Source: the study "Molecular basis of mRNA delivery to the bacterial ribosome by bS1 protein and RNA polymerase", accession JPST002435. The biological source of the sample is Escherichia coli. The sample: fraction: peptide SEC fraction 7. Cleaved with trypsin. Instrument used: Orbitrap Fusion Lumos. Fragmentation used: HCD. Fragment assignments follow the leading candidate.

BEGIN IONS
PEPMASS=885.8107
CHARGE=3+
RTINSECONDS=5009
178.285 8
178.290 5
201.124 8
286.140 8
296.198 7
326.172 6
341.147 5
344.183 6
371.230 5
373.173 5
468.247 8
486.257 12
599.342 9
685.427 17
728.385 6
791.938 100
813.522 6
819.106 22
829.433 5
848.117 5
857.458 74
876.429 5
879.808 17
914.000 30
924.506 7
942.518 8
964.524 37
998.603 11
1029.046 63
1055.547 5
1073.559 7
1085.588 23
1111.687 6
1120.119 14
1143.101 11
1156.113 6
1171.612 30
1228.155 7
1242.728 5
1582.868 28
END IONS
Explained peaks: none made
Top hit: no reliable match